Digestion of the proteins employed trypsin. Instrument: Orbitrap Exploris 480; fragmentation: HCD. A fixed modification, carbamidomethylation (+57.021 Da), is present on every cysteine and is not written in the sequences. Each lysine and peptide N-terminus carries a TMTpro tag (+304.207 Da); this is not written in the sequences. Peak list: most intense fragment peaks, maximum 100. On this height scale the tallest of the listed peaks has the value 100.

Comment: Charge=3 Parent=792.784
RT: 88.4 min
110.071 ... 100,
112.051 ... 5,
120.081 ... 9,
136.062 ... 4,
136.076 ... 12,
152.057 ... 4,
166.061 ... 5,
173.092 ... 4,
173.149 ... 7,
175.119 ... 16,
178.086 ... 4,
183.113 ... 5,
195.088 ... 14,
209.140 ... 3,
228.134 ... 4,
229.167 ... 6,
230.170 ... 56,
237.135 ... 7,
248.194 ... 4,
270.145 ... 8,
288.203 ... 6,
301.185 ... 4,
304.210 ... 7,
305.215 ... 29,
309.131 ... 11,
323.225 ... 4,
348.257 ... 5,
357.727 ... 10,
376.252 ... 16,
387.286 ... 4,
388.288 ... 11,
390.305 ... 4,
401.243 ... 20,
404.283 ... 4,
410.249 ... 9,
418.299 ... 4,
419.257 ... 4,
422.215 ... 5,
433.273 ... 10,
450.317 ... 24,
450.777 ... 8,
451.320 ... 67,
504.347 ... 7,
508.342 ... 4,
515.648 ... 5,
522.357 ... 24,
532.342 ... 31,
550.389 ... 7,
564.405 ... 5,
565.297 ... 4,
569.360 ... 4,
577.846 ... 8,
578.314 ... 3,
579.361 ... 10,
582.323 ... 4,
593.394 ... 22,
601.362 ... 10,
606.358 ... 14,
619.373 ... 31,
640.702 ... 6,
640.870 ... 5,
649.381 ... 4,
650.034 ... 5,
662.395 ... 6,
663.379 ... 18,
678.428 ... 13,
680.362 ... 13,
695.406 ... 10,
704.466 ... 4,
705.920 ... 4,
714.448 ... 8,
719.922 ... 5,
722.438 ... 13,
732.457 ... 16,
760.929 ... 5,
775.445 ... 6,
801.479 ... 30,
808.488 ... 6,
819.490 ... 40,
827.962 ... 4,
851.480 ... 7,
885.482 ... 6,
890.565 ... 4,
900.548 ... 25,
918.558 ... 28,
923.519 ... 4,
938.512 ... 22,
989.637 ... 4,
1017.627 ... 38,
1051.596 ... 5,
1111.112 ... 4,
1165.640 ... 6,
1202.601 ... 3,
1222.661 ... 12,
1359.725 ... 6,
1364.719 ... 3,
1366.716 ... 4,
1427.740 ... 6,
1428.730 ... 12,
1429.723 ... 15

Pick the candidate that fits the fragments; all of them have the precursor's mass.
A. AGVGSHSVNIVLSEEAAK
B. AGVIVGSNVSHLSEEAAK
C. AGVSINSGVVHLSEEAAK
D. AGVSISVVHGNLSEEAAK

Final answer: D, AGVSISVVHGNLSEEAAK.

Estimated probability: 0.99
Labelled peaks:
110.07	imm. H
451.32	y1
819.49	b6
1017.63	b8
532.34	b3
619.37	b4
801.48	b6-H2O
305.22	cleaved tag
918.56	b7
900.55	b7-H2O
522.36	y2
938.51	y6
593.39	y3
663.38	b11^2+
732.46	b5
376.25	b1
606.36	b10^2+
195.09	int. HG
680.36	y10^2+
722.44	y4
1222.66	y9
309.13	int. HGN
601.36	b4-H2O
433.27	b2
714.45	b5-H2O
577.85	b9^2+
851.48	y5
504.35	a3
237.14	int. VH
1359.73	y10
1165.64	y8
1051.60	y7
348.26	a1
719.92	b12^2+
422.22	int. HGNL
827.96	b14^2+
989.64	a8
890.57	a7
704.47	a5
228.13	int. NL
209.14	int. VH-CO